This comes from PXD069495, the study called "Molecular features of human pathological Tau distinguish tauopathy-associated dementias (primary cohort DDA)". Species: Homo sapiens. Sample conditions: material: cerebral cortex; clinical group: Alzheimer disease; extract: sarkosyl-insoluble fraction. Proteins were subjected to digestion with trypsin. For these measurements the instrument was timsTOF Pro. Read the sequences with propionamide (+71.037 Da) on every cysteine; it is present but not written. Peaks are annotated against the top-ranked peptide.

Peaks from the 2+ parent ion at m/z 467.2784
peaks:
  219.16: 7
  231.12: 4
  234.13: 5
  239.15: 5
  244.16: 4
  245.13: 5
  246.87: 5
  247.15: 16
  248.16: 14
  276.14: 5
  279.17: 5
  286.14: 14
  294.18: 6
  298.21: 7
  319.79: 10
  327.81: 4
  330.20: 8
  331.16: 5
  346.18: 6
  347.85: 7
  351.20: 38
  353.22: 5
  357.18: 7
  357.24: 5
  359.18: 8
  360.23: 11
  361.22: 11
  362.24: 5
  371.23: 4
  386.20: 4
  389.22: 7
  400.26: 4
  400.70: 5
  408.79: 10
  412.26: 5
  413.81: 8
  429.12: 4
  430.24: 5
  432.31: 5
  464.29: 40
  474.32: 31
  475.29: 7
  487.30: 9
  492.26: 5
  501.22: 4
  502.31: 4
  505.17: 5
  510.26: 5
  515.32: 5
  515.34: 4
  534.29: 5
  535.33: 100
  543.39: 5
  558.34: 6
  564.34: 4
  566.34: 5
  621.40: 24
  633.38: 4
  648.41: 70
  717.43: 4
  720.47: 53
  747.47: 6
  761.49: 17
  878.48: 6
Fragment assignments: y2 at 294.18, y3 at 351.20, y4 at 464.29, y5 at 535.33, y6 at 648.41, y7 at 761.49, b3 at 286.14
Peptide call: GDLIALGFK (99%)
Elemental formula: C44H72N10O12
Error: +9.8 ppm
Intensity explained: 40%
Protein: Long-chain-fatty-acid--CoA ligase ACSBG1 (ACSBG1, Q96GR2)
Residues the ladder does not order: G1-D2, F8-K9